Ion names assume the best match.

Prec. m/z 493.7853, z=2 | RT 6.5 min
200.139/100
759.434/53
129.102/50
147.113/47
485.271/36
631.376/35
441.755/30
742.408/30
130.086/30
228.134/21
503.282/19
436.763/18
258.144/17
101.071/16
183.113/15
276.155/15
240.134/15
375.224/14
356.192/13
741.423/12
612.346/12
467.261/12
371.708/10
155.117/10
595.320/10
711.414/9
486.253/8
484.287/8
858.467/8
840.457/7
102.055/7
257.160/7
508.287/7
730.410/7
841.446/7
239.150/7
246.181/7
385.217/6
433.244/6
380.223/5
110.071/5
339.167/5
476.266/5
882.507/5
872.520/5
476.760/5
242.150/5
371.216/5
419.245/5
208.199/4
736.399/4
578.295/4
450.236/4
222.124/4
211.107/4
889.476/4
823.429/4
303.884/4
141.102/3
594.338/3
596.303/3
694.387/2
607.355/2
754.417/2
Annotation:
ion	m/z
y1 +K	147.11
y2 +E	276.16
y3 +V	375.22
y4 +Q	503.28
y5 +K	631.38
y6 +Q	759.43
y6(2+)	380.22
y7 +L	872.52
y7(2+)	436.76
b2 +NL	228.13
b3 +Q	356.19
b4 +K	484.29
b5 +Q	612.35
b6 +V	711.41
b7 +E	840.46
y1-H2O	129.10
y1-NH3	130.09
y2-H2O	258.14
y4-NH3	486.25
y6-H2O	741.42
y6-NH3	742.41
y6-H2O(2+)	371.22
y6-NH3(2+)	371.71
b2-NH3	211.11
b3-NH3	339.17
b4-NH3	467.26
b5-H2O	594.34
b5-NH3	595.32
b6-NH3	694.39
b7-NH3	823.43
a2	200.14
prec-NH3(2+)	485.27
internal LQ	242.15
internal QK	257.16
internal QKQ	385.22
immonium Q	101.07
immonium E	102.06
Proposed peptide: NLQKQVEK
P(correct): 0.99
Alternatives: -
Mods: none; Chemical formula: C42H75N13O14; Calculated mass: 985.5556 Da; Protein match: Lon protease homolog, mitochondrial (LONP1, P36776); Protein positions: 711-718; Taxon: Homo sapiens; Precursor neutral mass: 985.556 Da

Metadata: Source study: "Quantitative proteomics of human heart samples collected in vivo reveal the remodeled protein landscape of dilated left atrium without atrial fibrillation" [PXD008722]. Organism: Homo sapiens. Experimental condition: material: right atrium biopsy; clinical group: mitral valve regurgitation; fraction: 10. Protein digestion was performed with trypsin. Precursors were fragmented using HCD; instrument: Q Exactive.